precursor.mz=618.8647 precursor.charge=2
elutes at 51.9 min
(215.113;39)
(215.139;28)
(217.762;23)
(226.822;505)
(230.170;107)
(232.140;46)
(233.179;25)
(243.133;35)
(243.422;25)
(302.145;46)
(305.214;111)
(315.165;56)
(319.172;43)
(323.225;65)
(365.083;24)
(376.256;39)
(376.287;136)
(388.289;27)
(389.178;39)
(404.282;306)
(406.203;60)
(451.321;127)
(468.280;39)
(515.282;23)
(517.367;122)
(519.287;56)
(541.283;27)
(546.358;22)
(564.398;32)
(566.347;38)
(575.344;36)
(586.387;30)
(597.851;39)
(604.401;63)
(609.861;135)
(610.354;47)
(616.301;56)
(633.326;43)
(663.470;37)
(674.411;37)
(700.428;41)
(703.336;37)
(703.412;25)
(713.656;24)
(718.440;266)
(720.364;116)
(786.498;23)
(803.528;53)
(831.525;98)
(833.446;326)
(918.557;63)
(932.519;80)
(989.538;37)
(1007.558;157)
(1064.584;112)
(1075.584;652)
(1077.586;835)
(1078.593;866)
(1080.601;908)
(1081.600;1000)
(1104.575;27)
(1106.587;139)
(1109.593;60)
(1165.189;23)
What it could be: {"[TMTpro]-VISNLSSGR": "99%"}
Modifications: a TMTpro tag on the N-terminus | Calculated monoisotopic mass: 1235.7158 Da | Bond coverage: 7 of 8 | From protein: Coenzyme A biosynthesis bifunctional protein CoaBC (dfp, Q6MHI1) | Protein positions: 210-218 | Organism: Bdellovibrio bacteriovorus | Order not shown by the fragments: G8-R9
Peak annotations: 215.113 (y2-NH3); 232.140 (y2); 302.145 (y3-NH3); 305.214 (tag ion); 315.165 (internal ISN); 319.172 (y3); 376.287 (a1); 389.178 (y4-NH3); 404.282 (b1); 406.203 (y4); 517.367 (b2); 519.287 (y5); 586.387 (b3-H2O); 604.401 (b3); 609.861 (prec-H2O^2+); 610.354 (prec-NH3^2+); 616.301 (y6-NH3); 633.326 (y6); 700.428 (b4-H2O); 703.336 (y7-NH3); 718.440 (b4); 720.364 (y7); 803.528 (a5); 831.525 (b5); 833.446 (y8); 918.557 (b6)

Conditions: Source species: Bdellovibrio bacteriovorus HD100. Peptides were produced with trypsin as the protease. Spectrometer: Orbitrap Fusion Lumos.